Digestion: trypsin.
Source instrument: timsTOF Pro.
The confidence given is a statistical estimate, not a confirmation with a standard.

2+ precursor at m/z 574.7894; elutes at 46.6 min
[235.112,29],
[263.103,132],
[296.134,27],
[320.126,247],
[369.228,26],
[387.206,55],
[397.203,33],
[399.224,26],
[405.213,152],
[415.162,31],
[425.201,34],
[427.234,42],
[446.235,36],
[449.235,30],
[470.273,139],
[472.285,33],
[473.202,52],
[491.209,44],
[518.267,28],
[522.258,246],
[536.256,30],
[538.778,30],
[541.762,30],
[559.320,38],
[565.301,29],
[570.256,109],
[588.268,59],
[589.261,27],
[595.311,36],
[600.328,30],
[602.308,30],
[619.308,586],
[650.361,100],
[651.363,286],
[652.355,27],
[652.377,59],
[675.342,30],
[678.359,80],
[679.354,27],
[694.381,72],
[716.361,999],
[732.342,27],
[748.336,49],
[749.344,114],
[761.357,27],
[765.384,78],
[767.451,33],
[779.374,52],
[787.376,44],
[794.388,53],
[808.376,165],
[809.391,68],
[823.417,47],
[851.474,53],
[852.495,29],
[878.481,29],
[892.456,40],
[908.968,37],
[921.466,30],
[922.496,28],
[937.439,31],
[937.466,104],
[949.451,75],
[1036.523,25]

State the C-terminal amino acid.
Residue: lysine (K).

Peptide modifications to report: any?
The answer is no.

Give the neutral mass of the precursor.
1147.564 Da = 2 × (m/z − 1.00728).

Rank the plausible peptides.
FDGIPPPYDK
Confidence: 99%

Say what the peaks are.
y3 = 425.201 | y4 = 522.258 | y5 = 619.308 | y6 = 716.361 | b2 = 263.103 | b3 = 320.126 | a2 = 235.112 | internal PPYD = 473.202 | internal PPPYD = 570.256

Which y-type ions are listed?
y3, y4, y5 and y6.

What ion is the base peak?
At m/z 716.361 the ion is y6, which denotes the last 6 residues (PPPYDK), charge 1+.